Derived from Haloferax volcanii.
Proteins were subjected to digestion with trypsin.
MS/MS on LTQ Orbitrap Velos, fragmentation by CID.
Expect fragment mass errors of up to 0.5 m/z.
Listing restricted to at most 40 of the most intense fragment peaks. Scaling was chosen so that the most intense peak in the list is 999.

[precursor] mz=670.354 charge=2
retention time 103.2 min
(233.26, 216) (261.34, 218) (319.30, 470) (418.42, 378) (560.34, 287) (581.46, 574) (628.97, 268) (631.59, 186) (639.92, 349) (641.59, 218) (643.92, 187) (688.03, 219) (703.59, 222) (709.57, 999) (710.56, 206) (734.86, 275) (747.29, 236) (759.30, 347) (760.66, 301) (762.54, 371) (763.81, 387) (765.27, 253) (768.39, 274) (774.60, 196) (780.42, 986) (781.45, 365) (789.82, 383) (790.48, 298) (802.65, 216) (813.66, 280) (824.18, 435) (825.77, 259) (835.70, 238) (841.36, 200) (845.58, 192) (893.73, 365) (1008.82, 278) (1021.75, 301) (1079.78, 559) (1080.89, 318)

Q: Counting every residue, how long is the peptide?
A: Length: 12 residues.

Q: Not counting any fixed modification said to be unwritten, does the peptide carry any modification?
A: None to report.

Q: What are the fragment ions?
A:
233.26,a2
261.34,b2
319.30,y3
418.42,y4
560.34,b5
581.46,y5
631.59,b6
709.57,y6
710.56,y6 iso1
780.42,y7
781.45,y7 iso1
893.73,y8
1008.82,y9
1021.75,b9
1079.78,y10
1080.89,y10 iso1

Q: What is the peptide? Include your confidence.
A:
- LFADLAQYVGSR	99%

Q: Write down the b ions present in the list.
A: b2, b5, b6 and b9.

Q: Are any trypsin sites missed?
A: Zero missed sites.